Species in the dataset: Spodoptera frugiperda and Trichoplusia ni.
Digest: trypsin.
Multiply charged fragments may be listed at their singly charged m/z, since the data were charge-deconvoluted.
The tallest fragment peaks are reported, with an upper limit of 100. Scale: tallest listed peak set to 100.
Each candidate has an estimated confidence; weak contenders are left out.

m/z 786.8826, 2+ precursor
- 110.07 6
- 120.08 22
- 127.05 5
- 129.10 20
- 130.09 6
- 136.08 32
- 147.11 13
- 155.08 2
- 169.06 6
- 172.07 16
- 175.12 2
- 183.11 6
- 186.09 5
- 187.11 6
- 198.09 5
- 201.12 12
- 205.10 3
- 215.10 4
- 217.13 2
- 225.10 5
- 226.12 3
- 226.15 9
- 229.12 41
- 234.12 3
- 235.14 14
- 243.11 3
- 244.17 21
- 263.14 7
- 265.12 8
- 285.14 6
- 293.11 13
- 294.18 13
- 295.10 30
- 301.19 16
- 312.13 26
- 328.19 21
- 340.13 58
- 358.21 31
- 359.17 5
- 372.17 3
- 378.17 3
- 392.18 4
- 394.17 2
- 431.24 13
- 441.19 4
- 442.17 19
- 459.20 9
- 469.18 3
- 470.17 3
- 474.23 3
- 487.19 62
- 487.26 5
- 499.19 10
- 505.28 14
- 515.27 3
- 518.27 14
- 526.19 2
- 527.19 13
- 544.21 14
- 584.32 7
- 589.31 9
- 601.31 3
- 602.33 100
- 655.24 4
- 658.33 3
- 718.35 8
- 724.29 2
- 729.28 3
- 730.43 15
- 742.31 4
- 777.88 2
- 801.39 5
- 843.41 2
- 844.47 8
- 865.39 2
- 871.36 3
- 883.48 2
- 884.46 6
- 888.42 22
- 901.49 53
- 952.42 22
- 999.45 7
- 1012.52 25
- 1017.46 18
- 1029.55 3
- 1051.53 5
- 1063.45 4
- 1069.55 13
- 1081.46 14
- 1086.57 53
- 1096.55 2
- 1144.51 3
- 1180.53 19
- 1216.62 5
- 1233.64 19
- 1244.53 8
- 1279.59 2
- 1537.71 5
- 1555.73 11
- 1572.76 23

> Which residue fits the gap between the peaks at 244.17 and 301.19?
Delta = 57.02; match: glycine (G) (residue mass 57.02).

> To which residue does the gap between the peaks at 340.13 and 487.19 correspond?
The two peaks differ by 147.06; this matches phenylalanine (F), residue mass 147.07.

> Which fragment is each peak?
147.11 is y1, 244.17 is y2, 301.19 is y3, 358.21 is y4, 505.28 is y5, 602.33 is y6, 730.43 is y7, 844.47 is y8, 901.49 is y9, 1029.55 is y10, 1086.57 is y11, 1233.64 is y12, 169.06 is b2, 340.13 is b4, 487.19 is b5, 544.21 is b6, 129.10 is y1-H2O, 130.09 is y1-NH3, 226.15 is y2-H2O, 884.46 is y9-NH3, 1012.52 is y10-NH3, 1069.55 is y11-NH3, 1216.62 is y12-NH3, 469.18 is b5-H2O, 470.17 is b5-NH3, 527.19 is b6-NH3, 655.24 is b7-NH3, 198.09 is a3, 312.13 is a4, 459.20 is a5, 777.88 is precursor-H2O(2+), 1572.76 is precursor, 155.08 is internal GP, 172.07 is internal GN, 186.09 is internal GQ, 205.10 is internal FG, 243.11 is internal GQG, 359.17 is internal PFGG, 120.08 is imm. F

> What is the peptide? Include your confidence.
(-17.03)-QGGNFGQGNKPFGGPK
Estimated probability: 99%

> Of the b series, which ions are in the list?
b2, b4, b5 and b6.

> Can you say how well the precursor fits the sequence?
The theoretical m/z is 786.8813, which gives an error of +1.6 ppm.

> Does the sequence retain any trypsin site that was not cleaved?
No.